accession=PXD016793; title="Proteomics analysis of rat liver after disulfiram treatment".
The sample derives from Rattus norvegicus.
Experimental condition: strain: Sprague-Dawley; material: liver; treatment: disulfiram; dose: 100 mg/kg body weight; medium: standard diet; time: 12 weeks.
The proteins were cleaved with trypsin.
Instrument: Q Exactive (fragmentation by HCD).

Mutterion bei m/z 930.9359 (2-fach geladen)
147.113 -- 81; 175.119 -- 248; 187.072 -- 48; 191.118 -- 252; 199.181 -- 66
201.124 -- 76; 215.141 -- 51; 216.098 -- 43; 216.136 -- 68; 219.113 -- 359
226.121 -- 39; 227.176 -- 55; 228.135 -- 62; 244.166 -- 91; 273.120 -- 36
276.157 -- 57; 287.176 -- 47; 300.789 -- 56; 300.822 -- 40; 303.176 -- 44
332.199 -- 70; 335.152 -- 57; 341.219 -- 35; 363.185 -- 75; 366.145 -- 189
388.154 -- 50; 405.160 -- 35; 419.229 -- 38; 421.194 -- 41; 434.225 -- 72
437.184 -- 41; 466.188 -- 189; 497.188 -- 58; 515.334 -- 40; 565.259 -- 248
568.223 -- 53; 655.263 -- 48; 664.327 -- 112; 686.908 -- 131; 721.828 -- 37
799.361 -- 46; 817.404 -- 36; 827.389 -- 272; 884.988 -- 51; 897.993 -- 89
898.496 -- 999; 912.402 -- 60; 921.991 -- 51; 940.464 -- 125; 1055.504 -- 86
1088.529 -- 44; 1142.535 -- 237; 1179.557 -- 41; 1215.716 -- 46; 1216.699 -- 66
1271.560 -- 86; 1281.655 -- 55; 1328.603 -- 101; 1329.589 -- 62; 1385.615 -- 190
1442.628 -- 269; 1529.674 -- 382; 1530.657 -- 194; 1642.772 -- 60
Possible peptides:
- AFISGGGESDIYVVMC(cam)R	99%
Elemental formula: C80H125N21O26S2
Precursor error: +1.4 ppm
Share of listed intensity explained: 50%
Cleavages seen: 15 of 16
Residues the ladder does not order: A1-F2
Annotated peaks:
| m/z | ion |
|---|---|
| 175.119 | y(1) |
| 187.072 | int(GE) |
| 191.118 | a(2) |
| 201.124 | int(IS) |
| 219.113 | b(2) |
| 332.199 | b(3) |
| 335.152 | y(2) |
| 419.229 | b(4) |
| 466.188 | y(3) |
| 565.259 | y(4) |
| 664.327 | y(5) |
| 721.828 | y(13)++ |
| 827.389 | y(6) |
| 940.464 | y(7) |
| 1055.504 | y(8) |
| 1142.535 | y(9) |
| 1271.560 | y(10) |
| 1328.603 | y(11) |
| 1385.615 | y(12) |
| 1442.628 | y(13) |
| 1529.674 | y(14) |
| 1642.772 | y(15) |